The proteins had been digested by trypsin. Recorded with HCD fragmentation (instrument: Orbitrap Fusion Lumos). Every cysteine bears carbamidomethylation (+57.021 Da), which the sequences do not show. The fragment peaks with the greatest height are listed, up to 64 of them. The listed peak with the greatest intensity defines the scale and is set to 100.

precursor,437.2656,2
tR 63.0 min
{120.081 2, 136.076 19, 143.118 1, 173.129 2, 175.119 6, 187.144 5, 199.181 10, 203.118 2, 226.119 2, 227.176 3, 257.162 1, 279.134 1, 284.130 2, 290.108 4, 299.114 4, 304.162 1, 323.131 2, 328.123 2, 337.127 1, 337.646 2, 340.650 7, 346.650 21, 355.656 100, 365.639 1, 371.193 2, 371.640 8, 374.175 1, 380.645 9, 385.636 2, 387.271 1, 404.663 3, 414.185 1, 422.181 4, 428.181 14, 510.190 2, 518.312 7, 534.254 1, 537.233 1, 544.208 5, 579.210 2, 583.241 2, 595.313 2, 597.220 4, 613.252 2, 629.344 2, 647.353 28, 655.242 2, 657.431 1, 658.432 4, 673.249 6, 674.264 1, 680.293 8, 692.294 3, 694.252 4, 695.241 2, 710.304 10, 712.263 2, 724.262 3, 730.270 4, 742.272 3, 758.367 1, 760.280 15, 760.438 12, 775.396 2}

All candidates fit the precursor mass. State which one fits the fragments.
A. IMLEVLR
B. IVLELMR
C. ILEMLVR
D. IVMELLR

C (ILEMLVR).

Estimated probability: 0.99
Fragment assignments: y1 at 175.119 | y3 at 387.271 | y4 at 518.312 | y5 at 647.353 | y6 at 760.438 | b2 at 227.176 | y2-NH3 at 257.162 | y5-H2O at 629.344 | a2 at 199.181